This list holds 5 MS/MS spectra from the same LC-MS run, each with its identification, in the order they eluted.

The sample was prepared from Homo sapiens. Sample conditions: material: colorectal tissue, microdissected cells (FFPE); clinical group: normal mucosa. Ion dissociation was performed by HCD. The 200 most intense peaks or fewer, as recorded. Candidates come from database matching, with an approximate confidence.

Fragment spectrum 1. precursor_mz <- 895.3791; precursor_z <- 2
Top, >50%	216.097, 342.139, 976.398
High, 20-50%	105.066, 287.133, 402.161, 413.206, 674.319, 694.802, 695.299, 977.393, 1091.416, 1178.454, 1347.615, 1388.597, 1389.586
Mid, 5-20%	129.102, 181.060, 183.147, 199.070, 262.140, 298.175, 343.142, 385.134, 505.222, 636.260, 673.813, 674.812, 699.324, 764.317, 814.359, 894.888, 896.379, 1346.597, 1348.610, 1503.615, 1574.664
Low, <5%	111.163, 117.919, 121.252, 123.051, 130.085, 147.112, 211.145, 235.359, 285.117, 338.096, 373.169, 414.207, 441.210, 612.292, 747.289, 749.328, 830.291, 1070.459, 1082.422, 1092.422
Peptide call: SQADPLSDPDQMNEDK [near certain, 99%]
Annotated peaks:
| m/z | ion |
|---|---|
| 147.112 | y1 |
| 262.140 | y2 |
| 505.222 | y4 |
| 636.260 | y5 |
| 764.317 | y6 |
| 976.398 | y8 |
| 1091.416 | y9 |
| 1178.454 | y10 |
| 1388.597 | y12 |
| 694.802 | y12++ |
| 1503.615 | y13 |
| 1574.664 | y14 |
| 216.097 | b2 |
| 287.133 | b3 |
| 402.161 | b4 |
| 612.292 | b6 |
| 699.324 | b7 |
| 814.359 | b8 |
| 129.102 | y1-H2O |
| 130.085 | y1-NH3 |
| 373.169 | y3-H2O |
| 747.289 | y6-NH3 |
| 199.070 | b2-NH3 |
| 385.134 | b4-NH3 |
| 183.147 | int(PL-CO) |
| 211.145 | int(PL) |
| 298.175 | int(PLS) |
| 695.299 | y12++ iso1 |
| 977.393 | y8 iso1 |
| 1092.422 | y9 iso1 |

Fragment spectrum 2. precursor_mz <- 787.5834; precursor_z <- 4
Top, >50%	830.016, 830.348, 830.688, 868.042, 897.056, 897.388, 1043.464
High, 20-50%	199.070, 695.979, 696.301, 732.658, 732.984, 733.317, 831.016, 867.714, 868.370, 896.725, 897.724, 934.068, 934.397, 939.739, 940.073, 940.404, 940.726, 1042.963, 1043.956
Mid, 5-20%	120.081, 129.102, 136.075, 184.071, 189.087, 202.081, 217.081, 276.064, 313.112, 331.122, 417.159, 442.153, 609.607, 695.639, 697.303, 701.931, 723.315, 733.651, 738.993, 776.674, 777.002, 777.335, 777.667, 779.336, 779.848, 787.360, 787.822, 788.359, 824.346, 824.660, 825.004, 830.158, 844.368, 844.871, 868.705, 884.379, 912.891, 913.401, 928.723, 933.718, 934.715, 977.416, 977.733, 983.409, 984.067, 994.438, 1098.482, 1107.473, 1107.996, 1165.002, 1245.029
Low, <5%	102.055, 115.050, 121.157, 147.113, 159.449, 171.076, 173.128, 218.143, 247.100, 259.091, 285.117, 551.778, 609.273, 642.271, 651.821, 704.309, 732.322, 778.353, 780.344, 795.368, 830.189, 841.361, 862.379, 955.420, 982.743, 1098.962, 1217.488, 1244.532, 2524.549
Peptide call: GGSEESLC[Carbamidomethyl]DQPYHEIYTRDGNSYGRPC[Carbamidomethyl] [near certain, 99%]
Annotated peaks:
| m/z | ion |
|---|---|
| 723.315 | y12++ |
| 779.848 | y13++ |
| 844.368 | y14++ |
| 912.891 | y15++ |
| 994.438 | y16++ |
| 1042.963 | y17++ |
| 695.639 | y17+++ |
| 776.674 | y19+++ |
| 1244.532 | y20++ |
| 830.016 | y20+++ |
| 867.714 | y21+++ |
| 896.725 | y22+++ |
| 939.739 | y23+++ |
| 982.743 | y24+++ |
| 115.050 | b2 |
| 202.081 | b3 |
| 331.122 | b4 |
| 1098.482 | y18-NH3++ |
| 184.071 | b3-H2O |
| 313.112 | b4-H2O |
| 442.153 | b5-H2O |
| 642.271 | b7-H2O |
| 102.055 | immonium E |
| 136.075 | immonium Y |
| 695.979 | y17+++ iso1 |
| 777.002 | y19+++ iso1 |
| 777.335 | y19+++ iso2 |
| 777.667 | y19+++ iso3 |
| 780.344 | y13++ iso1 |
| 830.348 | y20+++ iso1 |
| 830.688 | y20+++ iso2 |
| 831.016 | y20+++ iso3 |
| 844.871 | y14++ iso1 |
| 868.042 | y21+++ iso1 |
| 868.370 | y21+++ iso2 |
| 868.705 | y21+++ iso3 |
| 897.056 | y22+++ iso1 |
| 897.388 | y22+++ iso2 |
| 897.724 | y22+++ iso3 |
| 913.401 | y15++ iso1 |
| 940.073 | y23+++ iso1 |
| 940.404 | y23+++ iso2 |
| 1043.464 | y17++ iso1 |
| 1245.029 | y20++ iso1 |

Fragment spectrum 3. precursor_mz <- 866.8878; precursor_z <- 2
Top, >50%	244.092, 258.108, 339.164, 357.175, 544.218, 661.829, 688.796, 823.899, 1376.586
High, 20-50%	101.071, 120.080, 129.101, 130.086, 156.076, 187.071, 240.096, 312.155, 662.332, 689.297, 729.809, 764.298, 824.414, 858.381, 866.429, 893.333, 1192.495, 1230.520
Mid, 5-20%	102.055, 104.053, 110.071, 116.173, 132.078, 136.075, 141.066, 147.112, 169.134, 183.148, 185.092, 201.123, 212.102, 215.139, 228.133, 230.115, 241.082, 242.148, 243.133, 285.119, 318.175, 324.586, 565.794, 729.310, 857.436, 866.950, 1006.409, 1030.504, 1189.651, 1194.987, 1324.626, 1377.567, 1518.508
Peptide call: QEVPSWLENMAYEH [near certain, 99%]
Annotated peaks:
| m/z | ion |
|---|---|
| 156.076 | y1 |
| 285.119 | y2 |
| 764.298 | y6 |
| 893.333 | y7 |
| 1192.495 | y9 |
| 1376.586 | y11 |
| 688.796 | y11++ |
| 258.108 | b2 |
| 357.175 | b3 |
| 729.809 | y12-NH3++ |
| 240.096 | b2-H2O |
| 241.082 | b2-NH3 |
| 339.164 | b3-H2O |
| 101.071 | a1 |
| 230.115 | a2 |
| 185.092 | int(PS) |
| 215.139 | int(LE-CO) |
| 243.133 | int(LE) |
| 244.092 | int(EN) |
| 102.055 | immonium E |
| 104.053 | immonium M |
| 110.071 | immonium H |
| 136.075 | immonium Y |
| 689.297 | y11++ iso1 |

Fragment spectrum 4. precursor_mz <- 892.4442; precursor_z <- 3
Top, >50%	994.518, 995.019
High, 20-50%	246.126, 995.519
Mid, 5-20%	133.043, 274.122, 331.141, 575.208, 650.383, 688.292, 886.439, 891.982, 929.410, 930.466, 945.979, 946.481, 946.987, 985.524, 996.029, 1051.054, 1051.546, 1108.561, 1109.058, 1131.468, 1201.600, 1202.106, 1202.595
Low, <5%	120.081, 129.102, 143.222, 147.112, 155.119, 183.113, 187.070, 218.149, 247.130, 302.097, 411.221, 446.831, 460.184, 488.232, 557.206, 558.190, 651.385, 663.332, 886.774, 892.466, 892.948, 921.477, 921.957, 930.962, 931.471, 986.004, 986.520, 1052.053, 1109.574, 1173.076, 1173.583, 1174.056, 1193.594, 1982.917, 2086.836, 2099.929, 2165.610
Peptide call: C[Carbamidomethyl]LGEDLPPTTELEEGLRN[Deamidated]GVYLAK [very likely, 90%]
Annotated peaks:
| m/z | ion |
|---|---|
| 147.112 | y1 |
| 218.149 | y2 |
| 650.383 | y6 |
| 945.979 | y17++ |
| 994.518 | y18++ |
| 1051.054 | y19++ |
| 1108.561 | y20++ |
| 1173.076 | y21++ |
| 1201.600 | y22++ |
| 274.122 | b2 |
| 331.141 | b3 |
| 460.184 | b4 |
| 575.208 | b5 |
| 688.292 | b6 |
| 129.102 | y1-H2O |
| 985.524 | y18-H2O++ |
| 986.004 | y18-NH3++ |
| 557.206 | b5-H2O |
| 133.043 | a1 |
| 246.126 | a2 |
| 886.439 | precursor-H2O+++ |
| 187.070 | int(GE) |
| 302.097 | int(GED) |
| 247.130 | a2 iso1 |
| 651.385 | y6 iso1 |
| 886.774 | precursor-H2O+++ iso1 |
| 946.481 | y17++ iso1 |
| 946.987 | y17++ iso2 |
| 995.019 | y18++ iso1 |
| 995.519 | y18++ iso2 |
| 996.029 | y18++ iso3 |
| 1051.546 | y19++ iso1 |
| 1052.053 | y19++ iso2 |
| 1109.058 | y20++ iso1 |
| 1173.583 | y21++ iso1 |
| 1202.106 | y22++ iso1 |

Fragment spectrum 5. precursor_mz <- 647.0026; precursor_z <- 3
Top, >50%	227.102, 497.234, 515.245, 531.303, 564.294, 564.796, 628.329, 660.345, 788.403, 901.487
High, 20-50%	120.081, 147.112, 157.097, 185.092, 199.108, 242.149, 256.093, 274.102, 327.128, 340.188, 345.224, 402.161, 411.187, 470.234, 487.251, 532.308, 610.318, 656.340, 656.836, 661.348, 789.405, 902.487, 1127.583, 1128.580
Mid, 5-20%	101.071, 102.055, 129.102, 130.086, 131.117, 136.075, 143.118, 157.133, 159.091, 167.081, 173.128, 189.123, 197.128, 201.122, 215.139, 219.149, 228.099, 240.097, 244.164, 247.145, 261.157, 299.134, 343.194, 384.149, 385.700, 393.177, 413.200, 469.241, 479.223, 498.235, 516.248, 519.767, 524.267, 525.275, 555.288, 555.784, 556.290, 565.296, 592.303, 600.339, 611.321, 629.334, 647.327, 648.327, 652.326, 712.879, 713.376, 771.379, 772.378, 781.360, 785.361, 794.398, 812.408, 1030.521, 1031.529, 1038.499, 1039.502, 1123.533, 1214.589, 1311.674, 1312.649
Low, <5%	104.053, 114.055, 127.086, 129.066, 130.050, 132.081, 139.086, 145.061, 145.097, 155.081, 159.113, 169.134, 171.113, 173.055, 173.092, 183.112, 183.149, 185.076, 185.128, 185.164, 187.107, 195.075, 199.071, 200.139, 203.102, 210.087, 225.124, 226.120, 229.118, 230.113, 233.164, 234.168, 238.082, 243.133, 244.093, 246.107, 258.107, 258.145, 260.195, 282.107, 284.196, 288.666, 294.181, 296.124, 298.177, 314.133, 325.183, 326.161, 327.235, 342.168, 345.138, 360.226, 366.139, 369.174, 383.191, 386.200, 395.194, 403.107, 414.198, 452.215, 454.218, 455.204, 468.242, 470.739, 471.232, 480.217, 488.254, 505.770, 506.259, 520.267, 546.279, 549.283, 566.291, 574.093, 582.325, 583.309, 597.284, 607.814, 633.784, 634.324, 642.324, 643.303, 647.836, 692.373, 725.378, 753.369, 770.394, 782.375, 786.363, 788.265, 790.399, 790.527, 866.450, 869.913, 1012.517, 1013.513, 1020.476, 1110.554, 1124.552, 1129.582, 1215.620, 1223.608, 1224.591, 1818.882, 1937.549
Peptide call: N[Deamidated]GTAGLIPSPELQEWRVA [near certain, 99%]
Annotated peaks:
| m/z | ion |
|---|---|
| 189.123 | y2 |
| 345.224 | y3 |
| 531.303 | y4 |
| 660.345 | y5 |
| 788.403 | y6 |
| 901.487 | y7 |
| 1030.521 | y8 |
| 1127.583 | y9 |
| 564.294 | y9++ |
| 607.814 | y10++ |
| 1311.674 | y11 |
| 656.340 | y11++ |
| 712.879 | y12++ |
| 173.055 | b2 |
| 274.102 | b3 |
| 345.138 | b4 |
| 402.161 | b5 |
| 515.245 | b6 |
| 628.329 | b7 |
| 725.378 | b8 |
| 812.408 | b9 |
| 1038.499 | b11 |
| 171.113 | y2-H2O |
| 770.394 | y6-H2O |
| 771.379 | y6-NH3 |
| 385.700 | y6-H2O++ |
| 1012.517 | y8-H2O |
| 1013.513 | y8-NH3 |
| 1110.554 | y9-NH3 |
| 555.288 | y9-H2O++ |
| 256.093 | b3-H2O |
| 327.128 | b4-H2O |
| 384.149 | b5-H2O |
| 497.234 | b6-H2O |
| 610.318 | b7-H2O |
| 794.398 | b9-H2O |
| 145.061 | a2 |
| 246.107 | a3 |
| 487.251 | a6 |
| 129.066 | int(AG) |
| 145.097 | int(TA-CO) |
| 155.081 | int(TA-H2O) |
| 157.097 | int(PS-CO) |
| 167.081 | int(PS-H2O) |
| 173.092 | int(TA) |
| 185.092 | int(PS) |
| 199.108 | int(PE-CO) |
| 215.139 | int(EL-CO) |
| 225.124 | int(EL-H2O) |
| 227.102 | int(PE) |
| 230.113 | int(GTA) |
| 240.097 | int(QE-H2O) |
| 242.149 | int(LQ) |
| 243.133 | int(EL) |
| 258.107 | int(QE) |
| 284.196 | int(GLI) |
| 296.124 | int(SPE-H2O) |
| 298.177 | int(IPS) |
| 314.133 | int(SPE) |
| 340.188 | int(PEL) |
| 343.194 | int(TAGL) |
| 411.187 | int(PSPE) |
| 468.242 | int(PELQ) |
| 524.267 | int(PSPEL) |
| 597.284 | int(PELQE) |
| 652.326 | int(PSPELQ) |
| 101.071 | immonium Q |
| 102.055 | immonium E |
| 159.091 | immonium W |
| 386.200 | y6-H2O++ iso1 |
| 488.254 | a6 iso1 |
| 498.235 | b6-H2O iso1 |
| 516.248 | b6 iso1 |
| 525.275 | int(PSPEL) iso1 |
| 532.308 | y4 iso1 |
| 564.796 | y9++ iso1 |
| 565.296 | y9++ iso2 |
| 611.321 | b7-H2O iso1 |
| 629.334 | b7 iso1 |
| 656.836 | y11++ iso1 |
| 661.348 | y5 iso1 |
| 713.376 | y12++ iso1 |
| 772.378 | y6-NH3 iso1 |
| 789.405 | y6 iso1 |
| 902.487 | y7 iso1 |
| 1031.529 | y8 iso1 |
| 1039.502 | b11 iso1 |
| 1128.580 | y9 iso1 |
| 1129.582 | y9 iso2 |